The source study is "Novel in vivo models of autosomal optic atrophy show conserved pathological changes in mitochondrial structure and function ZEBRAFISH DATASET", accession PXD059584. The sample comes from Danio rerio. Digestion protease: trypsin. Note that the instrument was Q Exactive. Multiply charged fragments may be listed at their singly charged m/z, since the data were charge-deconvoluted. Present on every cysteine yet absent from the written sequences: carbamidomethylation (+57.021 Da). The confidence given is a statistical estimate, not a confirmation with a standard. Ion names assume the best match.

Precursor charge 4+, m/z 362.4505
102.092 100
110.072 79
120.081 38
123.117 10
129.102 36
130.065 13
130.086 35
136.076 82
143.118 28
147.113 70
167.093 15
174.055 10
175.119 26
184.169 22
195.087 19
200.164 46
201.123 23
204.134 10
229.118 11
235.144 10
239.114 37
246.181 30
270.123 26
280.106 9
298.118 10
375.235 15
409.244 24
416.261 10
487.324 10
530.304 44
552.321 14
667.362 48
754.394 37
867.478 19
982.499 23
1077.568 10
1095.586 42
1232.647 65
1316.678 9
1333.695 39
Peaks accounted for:
| m/z | ion |
|---|---|
| 110.072 | immonium H |
| 1232.647 | y10 |
| 667.362 | y5 |
| 530.304 | y4 |
| 1095.586 | y9 |
| 1333.695 | y11 |
| 754.394 | y6 |
| 175.119 | y1 |
| 982.499 | y8 |
| 867.478 | y7 |
| 416.261 | y3 |
| 1316.678 | y11-NH3 |
Best candidate: LTHLDLSHNQLR (99%)
Modifications: none | Molecular formula: C62H103N21O19 | Matched intensity: 37% | Protein match: Chondroadherin-like protein (chadlb, F1Q881) | Position in protein: 271-282 | Neutral mass: 1445.773 Da